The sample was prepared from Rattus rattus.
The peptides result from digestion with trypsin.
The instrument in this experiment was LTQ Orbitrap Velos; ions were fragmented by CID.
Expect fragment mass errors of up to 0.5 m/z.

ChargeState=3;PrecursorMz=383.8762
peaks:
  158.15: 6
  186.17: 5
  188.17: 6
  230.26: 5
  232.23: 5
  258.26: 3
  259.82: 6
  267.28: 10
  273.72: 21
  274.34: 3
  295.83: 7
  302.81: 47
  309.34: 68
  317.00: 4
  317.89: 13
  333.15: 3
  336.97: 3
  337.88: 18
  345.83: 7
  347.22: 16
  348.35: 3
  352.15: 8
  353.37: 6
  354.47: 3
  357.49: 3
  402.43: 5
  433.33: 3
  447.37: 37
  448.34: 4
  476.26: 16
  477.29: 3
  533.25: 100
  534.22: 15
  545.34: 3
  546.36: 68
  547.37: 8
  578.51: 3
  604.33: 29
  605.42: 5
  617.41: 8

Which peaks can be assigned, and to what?
158.15 -> y1-NH3+; 232.23 -> y2+; 267.28 -> y5++; 273.72 -> b3++; 302.81 -> y6++; 309.34 -> b4++; 337.88 -> b5++; 347.22 -> y3+; 352.15 -> y7++; 402.43 -> b6++; 447.37 -> b2+; 448.34 -> b2+ iso1; 476.26 -> y4+; 477.29 -> y4+ iso1; 533.25 -> y5+; 534.22 -> y5+ iso1; 546.36 -> b3+; 547.37 -> b3+ iso1; 604.33 -> y6+; 605.42 -> y6+ iso1; 617.41 -> b4+

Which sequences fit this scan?
[iTRAQ8plex]-AAVAGEDGR
Match confidence: 99%

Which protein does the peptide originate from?
Heterogeneous nuclear ribonucleoprotein C (Hnrnpc, G3V9R8, Rattus norvegicus), residues 65 to 73.

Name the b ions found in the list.
b2, b3, b4, b5 and b6.

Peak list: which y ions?
y2, y3, y4, y5, y6 and y7.

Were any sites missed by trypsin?
Missed cleavages: none.